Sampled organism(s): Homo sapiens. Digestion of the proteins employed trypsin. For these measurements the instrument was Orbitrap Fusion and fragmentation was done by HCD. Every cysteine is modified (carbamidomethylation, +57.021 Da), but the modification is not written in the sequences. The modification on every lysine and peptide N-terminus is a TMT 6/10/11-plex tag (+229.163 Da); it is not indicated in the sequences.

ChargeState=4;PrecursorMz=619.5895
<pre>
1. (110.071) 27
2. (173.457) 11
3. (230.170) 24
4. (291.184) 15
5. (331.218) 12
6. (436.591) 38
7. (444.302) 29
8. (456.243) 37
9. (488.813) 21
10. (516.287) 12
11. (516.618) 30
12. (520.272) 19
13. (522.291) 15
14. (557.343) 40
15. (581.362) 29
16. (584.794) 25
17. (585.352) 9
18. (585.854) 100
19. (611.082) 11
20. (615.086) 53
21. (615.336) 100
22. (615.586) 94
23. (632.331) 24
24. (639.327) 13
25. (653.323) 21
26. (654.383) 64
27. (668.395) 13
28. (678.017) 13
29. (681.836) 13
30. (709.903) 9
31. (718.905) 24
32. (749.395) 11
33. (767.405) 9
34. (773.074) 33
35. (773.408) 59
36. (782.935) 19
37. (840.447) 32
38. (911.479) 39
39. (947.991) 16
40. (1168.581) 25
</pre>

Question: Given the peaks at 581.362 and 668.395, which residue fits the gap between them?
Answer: The gap is 87.033, which matches serine (S), residue mass 87.032.

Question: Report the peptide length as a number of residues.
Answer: Peptide length = 15 residues.

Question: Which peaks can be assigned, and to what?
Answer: 488.813 y4 2+, 557.343 y5 2+ +H, 585.854 y6 2+ +G, 654.383 y7 2+ +H, 436.591 y7 3+, 718.905 y8 2+ +E, 782.935 y9 2+ +Q, 522.291 y9 3+, 840.447 y10 2+ +D, 947.991 y12 2+ +SQ, 632.331 y12 3+, 678.017 y13 3+ +H, 331.218 b1 +T, 444.302 b2 +I, 581.362 b3 +H, 291.184 b3 2+, 668.395 b4 +S, 911.479 b6 +QD, 456.243 b6 2+, 520.272 b7 2+ +Q, 1168.581 b8 +E, 584.794 b8 2+, 653.323 b9 2+ +H, 681.836 b10 2+ +G, 709.903 y8-H2O 2+, 615.086 prec-H2O 4+, 615.336 prec-NH3 4+, 110.071 imm H, 230.170 intact tag, 615.586 prec-NH3 4+ isotope

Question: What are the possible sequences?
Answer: TIHSQDQEHGHKENK, confident

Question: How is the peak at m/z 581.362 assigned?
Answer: Ion: b3. m/z: 581.362. Corresponds to the first 3 residues (TIH), charge 1+.

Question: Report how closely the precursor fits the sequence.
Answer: Against the calculated m/z of 619.5881, the error is +2.2 ppm.

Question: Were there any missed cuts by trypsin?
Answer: Missed sites: 1, after K12.

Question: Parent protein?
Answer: Semenogelin-2 (SEMG2, Q02383), residues 331 to 345.